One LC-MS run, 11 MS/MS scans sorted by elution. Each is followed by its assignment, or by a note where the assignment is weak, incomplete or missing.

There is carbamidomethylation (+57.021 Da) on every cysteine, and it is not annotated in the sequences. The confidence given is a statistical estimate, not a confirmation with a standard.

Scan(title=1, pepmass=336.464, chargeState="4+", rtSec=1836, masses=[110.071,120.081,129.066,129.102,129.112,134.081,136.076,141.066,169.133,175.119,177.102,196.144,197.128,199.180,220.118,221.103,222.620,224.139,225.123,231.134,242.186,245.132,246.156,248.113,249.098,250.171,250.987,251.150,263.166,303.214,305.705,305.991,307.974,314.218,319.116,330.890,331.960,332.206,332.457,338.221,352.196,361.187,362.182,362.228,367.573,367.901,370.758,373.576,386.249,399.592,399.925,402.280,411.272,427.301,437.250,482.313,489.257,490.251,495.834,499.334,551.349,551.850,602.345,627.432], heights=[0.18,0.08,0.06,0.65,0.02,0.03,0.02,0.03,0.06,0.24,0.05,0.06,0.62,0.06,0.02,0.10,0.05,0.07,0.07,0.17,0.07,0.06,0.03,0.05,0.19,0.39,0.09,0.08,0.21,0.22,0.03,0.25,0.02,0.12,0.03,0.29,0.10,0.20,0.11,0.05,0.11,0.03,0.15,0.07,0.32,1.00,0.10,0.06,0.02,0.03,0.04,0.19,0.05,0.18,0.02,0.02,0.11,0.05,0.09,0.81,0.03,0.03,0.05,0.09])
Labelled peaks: y1 (175.119), y2 (303.214), y3 (402.280), y4 (499.334), y4++ (250.171), y5 (627.432), y5++ (314.218), y6++ (370.758), y7++ (427.301), y8++ (495.834), y8+++ (330.890), y9+++ (373.576), y10+++ (411.272), b2 (225.123), y4-NH3 (482.313), y5-NH3++ (305.705), y9-NH3++ (551.349), a2 (197.128), p-H2O++++ (331.960), p-NH3++++ (332.206), int. LK (242.186), int. HL (251.150), imm H (110.071), imm R (129.112), p-NH3++++ isotope (332.457), y9-NH3++ isotope (551.850)
Suggested sequence: [-17.0265]-QLQHLLKPVKR (0.99)

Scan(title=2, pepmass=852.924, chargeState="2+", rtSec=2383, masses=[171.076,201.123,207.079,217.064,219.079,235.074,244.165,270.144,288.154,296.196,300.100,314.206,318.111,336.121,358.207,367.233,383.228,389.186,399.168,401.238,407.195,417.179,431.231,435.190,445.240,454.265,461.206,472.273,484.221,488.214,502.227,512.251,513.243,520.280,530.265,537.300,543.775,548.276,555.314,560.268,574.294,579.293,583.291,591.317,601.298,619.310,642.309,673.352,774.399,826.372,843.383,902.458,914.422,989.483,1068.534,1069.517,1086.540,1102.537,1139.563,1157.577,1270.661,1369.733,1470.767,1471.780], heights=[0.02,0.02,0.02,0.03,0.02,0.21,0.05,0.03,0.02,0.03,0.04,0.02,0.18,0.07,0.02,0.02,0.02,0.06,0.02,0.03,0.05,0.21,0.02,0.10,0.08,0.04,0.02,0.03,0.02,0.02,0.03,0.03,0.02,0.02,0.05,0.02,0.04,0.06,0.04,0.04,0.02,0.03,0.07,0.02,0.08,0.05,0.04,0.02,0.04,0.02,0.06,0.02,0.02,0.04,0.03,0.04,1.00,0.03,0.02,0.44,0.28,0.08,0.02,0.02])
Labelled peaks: y2 (244.165), y3 (358.207), y4 (445.240), y5 (560.268), y6 (673.352), y7 (774.399), y8 (902.458), y9 (989.483), y10 (1086.540), y10++ (543.775), y11 (1157.577), y11++ (579.293), y12 (1270.661), y13 (1369.733), y14 (1470.767), b2 (235.074), b3 (336.121), b4 (435.190), b5 (548.276), b6 (619.310), y10-H2O (1068.534), y10-NH3 (1069.517), y11-H2O (1139.563), b2-CH4SO (171.076), b2-H2O (217.064), b3-H2O (318.111), b4-H2O (417.179), b5-H2O (530.265), b6-CH4SO (555.314), b6-H2O (601.298), b9-NH3 (914.422), a2 (207.079), a4 (407.195), a5 (520.280), a6 (591.317), int. TV (201.123), int. STV-H2O (270.144), int. STV (288.154), int. TVL-H2O (296.196), int. TVL (314.206), int. STVL (401.238), int. PSQTLD (642.309), y14 isotope (1471.780)
Suggested sequence: M[+15.9949]STVLAPSQTLDSNPK (0.99)

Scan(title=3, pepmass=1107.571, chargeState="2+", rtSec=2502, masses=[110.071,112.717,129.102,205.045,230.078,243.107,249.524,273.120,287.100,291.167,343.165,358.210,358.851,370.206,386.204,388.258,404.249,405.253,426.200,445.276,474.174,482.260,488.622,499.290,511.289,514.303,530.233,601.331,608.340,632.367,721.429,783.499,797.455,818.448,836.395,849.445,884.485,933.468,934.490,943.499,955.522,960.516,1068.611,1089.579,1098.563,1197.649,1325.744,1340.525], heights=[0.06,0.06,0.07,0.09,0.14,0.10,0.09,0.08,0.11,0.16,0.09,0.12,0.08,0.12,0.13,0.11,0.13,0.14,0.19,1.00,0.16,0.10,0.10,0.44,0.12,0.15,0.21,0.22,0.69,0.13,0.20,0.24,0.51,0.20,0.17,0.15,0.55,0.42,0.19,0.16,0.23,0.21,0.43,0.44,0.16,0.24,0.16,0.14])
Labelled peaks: y4 (514.303), y5 (601.331), y7 (797.455), y8 (884.485), y9 (955.522), y10 (1068.611), y11 (1197.649), y12 (1325.744), y15++ (849.445), p-NH3++ (1098.563), int. QKE (386.204), int. QKEL (499.290)
Suggested sequence: TLSDVEDQKELASPVSPELR isolated at M+1 (0.90)

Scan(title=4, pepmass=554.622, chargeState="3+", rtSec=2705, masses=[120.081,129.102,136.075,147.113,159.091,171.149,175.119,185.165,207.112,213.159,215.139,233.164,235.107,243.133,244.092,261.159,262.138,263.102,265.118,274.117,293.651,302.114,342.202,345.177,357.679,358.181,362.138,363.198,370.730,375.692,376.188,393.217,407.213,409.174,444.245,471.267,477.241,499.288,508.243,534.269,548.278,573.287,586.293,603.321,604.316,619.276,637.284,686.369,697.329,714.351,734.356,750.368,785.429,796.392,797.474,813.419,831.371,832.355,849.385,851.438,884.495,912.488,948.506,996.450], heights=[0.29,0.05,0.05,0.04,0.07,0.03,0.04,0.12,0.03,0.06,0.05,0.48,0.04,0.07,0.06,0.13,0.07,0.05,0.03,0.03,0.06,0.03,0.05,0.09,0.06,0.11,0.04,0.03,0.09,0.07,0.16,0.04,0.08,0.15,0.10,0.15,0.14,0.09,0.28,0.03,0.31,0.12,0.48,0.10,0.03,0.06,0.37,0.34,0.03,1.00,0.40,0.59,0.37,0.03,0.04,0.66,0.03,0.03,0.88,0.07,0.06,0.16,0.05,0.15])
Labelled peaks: y1 (147.113), y2 (262.138), y3 (409.174), y4 (508.243), y5 (637.284), y6 (750.368), y8 (948.506), b3 (358.181), b4 (471.267), b5 (586.293), b5++ (293.651), b6 (714.351), b6++ (357.679), b7 (813.419), b7++ (407.213), b8 (912.488), y1-H2O (129.102), y3-CH4SO (345.177), y4-CH4SO (444.245), y5-CH4SO (573.287), y5-H2O (619.276), y6-CH4SO (686.369), b6-NH3 (697.329), b7-NH3 (796.392), a7 (785.429), a8 (884.495), int. VL-CO (185.165), int. VL (213.159), int. LE-CO (215.139), int. LE (243.133), int. DQ (244.092), int. VLE (342.202), int. VM[+15.9949]D (362.138)
Suggested sequence: RNSLDQVVLEVM[+15.9949]DK (0.99)

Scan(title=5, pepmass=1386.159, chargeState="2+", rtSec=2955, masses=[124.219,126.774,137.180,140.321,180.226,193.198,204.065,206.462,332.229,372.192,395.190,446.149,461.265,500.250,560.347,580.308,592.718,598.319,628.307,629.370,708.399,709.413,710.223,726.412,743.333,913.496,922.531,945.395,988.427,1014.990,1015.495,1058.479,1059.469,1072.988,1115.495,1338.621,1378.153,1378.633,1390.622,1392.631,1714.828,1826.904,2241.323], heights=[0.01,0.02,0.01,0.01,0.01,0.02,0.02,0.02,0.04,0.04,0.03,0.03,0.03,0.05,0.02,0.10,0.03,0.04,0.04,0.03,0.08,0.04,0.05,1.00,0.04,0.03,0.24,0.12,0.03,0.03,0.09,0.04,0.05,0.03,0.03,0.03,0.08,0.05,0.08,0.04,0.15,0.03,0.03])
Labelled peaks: y3 (332.229), y4 (461.265), y6 (629.370), y7 (726.412), y9 (922.531), y17 (1826.904), y19++ (1014.990), b3 (372.192), b4 (500.250), b5 (628.307), b6 (743.333), b8 (945.395), b9 (1058.479), b10 (1115.495), b12 (1390.622), y7-H2O (708.399), int. PPAE (395.190), int. QDSD (446.149), int. PPAEGK (580.308)
Suggested sequence: [-17.0265]-QFLQQDSDLGQFSQEDPVPPAEGKK (0.99)

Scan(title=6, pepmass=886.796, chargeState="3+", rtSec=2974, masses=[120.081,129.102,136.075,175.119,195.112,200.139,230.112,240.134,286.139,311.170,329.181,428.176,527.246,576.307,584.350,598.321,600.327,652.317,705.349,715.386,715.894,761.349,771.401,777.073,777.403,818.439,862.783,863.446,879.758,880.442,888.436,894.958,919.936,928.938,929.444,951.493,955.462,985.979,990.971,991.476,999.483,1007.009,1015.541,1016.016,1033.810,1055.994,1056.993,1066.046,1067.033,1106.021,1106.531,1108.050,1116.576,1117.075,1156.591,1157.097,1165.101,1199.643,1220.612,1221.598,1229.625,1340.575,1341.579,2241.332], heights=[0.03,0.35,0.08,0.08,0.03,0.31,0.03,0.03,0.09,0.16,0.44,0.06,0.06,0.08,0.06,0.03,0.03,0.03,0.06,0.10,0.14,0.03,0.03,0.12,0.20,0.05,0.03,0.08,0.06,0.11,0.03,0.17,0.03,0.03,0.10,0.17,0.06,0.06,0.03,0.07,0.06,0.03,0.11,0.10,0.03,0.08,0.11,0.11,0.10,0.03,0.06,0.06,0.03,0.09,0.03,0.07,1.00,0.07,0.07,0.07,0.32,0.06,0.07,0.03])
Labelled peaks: y1 (175.119), y6 (576.307), y7 (705.349), y8 (818.439), y13++ (715.386), y16++ (894.958), y17++ (951.493), y18++ (1015.541), y19++ (1066.046), y20++ (1116.576), y21++ (1165.101), y21+++ (777.073), y22++ (1229.625), y23+++ (862.783), b2 (200.139), b3 (329.181), y11-H2O (1156.591), y14-NH3++ (771.401), y18-NH3++ (1007.009), y20-NH3++ (1108.050), y22-H2O++ (1220.612), b3-H2O (311.170), p-H2O+++ (880.442), int. TQ (230.112), y13++ isotope (715.894), y21+++ isotope (777.403), y20++ isotope (1117.075)
Suggested sequence: AKEPTTQITEEVRDQLLEASAATR isolated at M+1 (0.90)

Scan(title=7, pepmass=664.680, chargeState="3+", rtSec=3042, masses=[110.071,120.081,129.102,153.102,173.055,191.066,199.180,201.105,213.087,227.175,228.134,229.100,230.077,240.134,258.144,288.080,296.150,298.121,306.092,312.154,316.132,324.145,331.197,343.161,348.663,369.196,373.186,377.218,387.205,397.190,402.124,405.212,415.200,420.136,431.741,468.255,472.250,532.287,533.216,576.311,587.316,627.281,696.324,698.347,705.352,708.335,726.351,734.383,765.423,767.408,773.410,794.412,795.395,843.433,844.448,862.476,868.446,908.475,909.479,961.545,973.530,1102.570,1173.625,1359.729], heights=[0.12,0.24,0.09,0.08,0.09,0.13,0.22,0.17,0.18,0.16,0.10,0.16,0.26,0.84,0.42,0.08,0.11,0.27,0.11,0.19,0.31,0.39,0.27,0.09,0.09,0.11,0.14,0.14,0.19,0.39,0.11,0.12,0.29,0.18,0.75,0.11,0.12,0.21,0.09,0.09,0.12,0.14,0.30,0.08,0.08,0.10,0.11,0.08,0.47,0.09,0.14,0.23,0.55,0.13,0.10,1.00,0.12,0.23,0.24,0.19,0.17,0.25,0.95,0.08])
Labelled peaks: y3 (331.197), y4 (468.255), y7 (765.423), y8 (862.476), y8++ (431.741), y9 (961.545), y11 (1173.625), y11++ (587.316), y13 (1359.729), y15++ (794.412), b3 (258.144), b4 (405.212), y1-H2O (129.102), b3-H2O (240.134), b4-H2O (387.205), a4 (377.218), int. PM-CO (201.105), int. PD (213.087), int. PM (229.100), int. PMS-H2O (298.121), int. VPD (312.154), int. PMS (316.132), int. PMSV (415.200), int. PPSIH (532.287), int. PMSVPD (627.281), imm H (110.071), imm F (120.081)
Suggested sequence: GSIFPMSVPDVPPSIHPSK (0.99)

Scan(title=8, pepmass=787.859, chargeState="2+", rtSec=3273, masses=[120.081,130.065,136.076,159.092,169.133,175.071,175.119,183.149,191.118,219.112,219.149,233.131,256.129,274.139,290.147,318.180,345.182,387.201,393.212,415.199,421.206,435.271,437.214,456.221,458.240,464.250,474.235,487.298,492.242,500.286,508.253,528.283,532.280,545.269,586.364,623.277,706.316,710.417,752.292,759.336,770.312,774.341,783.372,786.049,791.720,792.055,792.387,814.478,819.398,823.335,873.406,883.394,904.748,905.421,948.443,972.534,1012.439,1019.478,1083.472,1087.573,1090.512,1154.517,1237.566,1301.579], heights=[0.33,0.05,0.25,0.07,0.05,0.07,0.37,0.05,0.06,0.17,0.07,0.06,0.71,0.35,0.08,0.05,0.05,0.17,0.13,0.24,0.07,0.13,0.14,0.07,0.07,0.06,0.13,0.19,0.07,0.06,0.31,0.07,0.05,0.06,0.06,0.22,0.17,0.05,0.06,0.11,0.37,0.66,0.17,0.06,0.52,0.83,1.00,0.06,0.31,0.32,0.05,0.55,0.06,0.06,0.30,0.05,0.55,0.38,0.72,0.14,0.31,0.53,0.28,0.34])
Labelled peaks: y1 (175.119), y2 (290.147), y3 (437.214), y4 (508.253), y5 (623.277), y6 (770.312), y7 (883.394), y8 (1012.439), y9 (1083.472), y10 (1154.517), y11 (1301.579), b2 (175.071), b3 (274.139), b4 (421.206), b5 (492.242), y6-CH4SO (706.316), y6-H2O (752.292), y7-CH4SO (819.398), y8-CH4SO (948.443), y9-CH4SO (1019.478), y10-CH4SO (1090.512), b3-H2O (256.129), b5-H2O (474.235), b6-H2O (545.269), a4 (393.212), a5 (464.250), int. FA-CO (191.118), int. FA (219.112), int. VFA (318.180), imm F (120.081)
Suggested sequence: SSVFAAEIM[+15.9949]DAFDR (0.99)

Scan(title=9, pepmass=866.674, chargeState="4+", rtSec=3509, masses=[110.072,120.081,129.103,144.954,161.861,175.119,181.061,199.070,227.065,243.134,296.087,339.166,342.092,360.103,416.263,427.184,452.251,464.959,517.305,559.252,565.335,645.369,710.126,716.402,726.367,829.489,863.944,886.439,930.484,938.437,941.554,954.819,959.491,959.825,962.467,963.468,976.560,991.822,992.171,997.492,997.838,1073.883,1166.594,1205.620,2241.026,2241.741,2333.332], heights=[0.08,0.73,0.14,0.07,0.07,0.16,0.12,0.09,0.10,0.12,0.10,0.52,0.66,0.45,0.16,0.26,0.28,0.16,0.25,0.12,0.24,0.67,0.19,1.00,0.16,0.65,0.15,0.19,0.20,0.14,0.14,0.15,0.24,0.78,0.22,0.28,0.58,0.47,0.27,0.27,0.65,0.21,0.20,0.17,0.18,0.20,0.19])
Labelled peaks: y1 (175.119), y3 (416.263), y4 (517.305), y5 (645.369), y6 (716.402), y7 (829.489), y8 (976.560), y24+++ (930.484), y25+++ (959.491), y26+++ (997.492), b3 (360.103), b2-H2O (227.065), b3-H2O (342.092), imm H (110.072), imm F (120.081), y25+++ isotope (959.825)
Suggested sequence: EDDLNSFNATDLKDLSSHQLNEFLAQTLQR isolated at M+1 (0.75)

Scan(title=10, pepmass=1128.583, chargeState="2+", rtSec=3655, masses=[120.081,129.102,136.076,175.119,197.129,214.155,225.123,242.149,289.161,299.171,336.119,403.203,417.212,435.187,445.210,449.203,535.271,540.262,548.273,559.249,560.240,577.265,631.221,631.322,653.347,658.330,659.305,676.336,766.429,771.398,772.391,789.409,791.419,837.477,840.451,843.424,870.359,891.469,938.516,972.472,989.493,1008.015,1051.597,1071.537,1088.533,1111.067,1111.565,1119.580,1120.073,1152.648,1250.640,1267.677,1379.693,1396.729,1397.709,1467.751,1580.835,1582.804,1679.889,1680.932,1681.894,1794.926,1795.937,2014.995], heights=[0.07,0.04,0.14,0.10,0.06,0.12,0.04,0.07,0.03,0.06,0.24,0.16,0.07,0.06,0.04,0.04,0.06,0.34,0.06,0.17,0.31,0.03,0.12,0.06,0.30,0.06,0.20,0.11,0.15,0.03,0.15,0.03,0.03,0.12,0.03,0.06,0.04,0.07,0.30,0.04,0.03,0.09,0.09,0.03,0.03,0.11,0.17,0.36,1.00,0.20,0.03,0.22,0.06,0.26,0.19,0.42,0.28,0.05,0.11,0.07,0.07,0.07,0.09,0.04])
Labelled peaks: y1 (175.119), y2 (289.161), y3 (403.203), y4 (540.262), y5 (653.347), y6 (766.429), y7 (837.477), y8 (938.516), y9 (1051.597), y10 (1152.648), y11 (1267.677), y12 (1396.729), y13 (1467.751), y14 (1580.835), y15 (1679.889), y15++ (840.451), y16 (1794.926), y18 (2014.995), y18++ (1008.015), b2 (242.149), b3 (299.171), b5 (577.265), b6 (676.336), b7 (789.409), b9 (989.493), y11-NH3 (1250.640), y12-NH3 (1379.693), b2-NH3 (225.123), b4-NH3 (445.210), b5-H2O (559.249), b5-NH3 (560.240), b6-NH3 (659.305), b7-H2O (771.398), b7-NH3 (772.391), b8-NH3 (843.424), b9-NH3 (972.472), a2 (214.155), p-H2O++ (1119.580), p-NH3++ (1120.073), int. GYD (336.119), int. GYDV (435.187), int. IGYD (449.203), imm Y (136.076), y16 isotope (1795.937)
Suggested sequence: QIGYDVLAEDTITALLHNNR (0.99)

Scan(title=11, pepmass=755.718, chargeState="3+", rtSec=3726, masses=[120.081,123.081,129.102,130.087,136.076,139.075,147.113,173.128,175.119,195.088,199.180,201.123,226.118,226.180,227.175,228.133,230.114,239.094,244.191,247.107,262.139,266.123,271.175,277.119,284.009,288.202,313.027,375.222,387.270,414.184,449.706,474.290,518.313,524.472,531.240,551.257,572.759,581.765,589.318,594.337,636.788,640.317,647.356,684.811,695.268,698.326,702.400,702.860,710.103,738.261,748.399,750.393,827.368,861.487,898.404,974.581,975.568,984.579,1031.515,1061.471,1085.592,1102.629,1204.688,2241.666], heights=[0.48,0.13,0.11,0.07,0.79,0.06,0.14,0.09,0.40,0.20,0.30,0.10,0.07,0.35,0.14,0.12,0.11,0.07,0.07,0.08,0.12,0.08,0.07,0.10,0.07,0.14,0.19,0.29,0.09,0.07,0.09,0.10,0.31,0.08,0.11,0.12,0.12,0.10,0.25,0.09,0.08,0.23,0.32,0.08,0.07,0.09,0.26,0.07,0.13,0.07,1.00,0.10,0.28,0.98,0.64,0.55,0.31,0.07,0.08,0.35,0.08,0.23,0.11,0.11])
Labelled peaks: y1 (175.119), y2 (288.202), y3 (387.270), y4 (518.313), y5 (647.356), y6 (748.399), y7 (861.487), y8 (974.581), y9 (1102.629), b2 (195.088), b3 (266.123), b6 (551.257), b7 (698.326), b8 (827.368), b8++ (414.184), b9 (898.404), b9++ (449.706), b10 (1061.471), b10++ (531.240), b11++ (581.765), y2-NH3 (271.175), y9-NH3 (1085.592), b11-H2O++ (572.759), b12-H2O++ (636.788), int. LL-CO (199.180), int. LL (227.175), int. TQ (230.114), int. FE (277.119), imm F (120.081), imm Y (136.076)
Suggested sequence: GHAADVFEAYTQLLTEMVLR isolated at M+1 (0.90)

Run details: Species sampled: Homo sapiens. Proteins were cut into peptides with trypsin. The spectra were recorded with HCD fragmentation.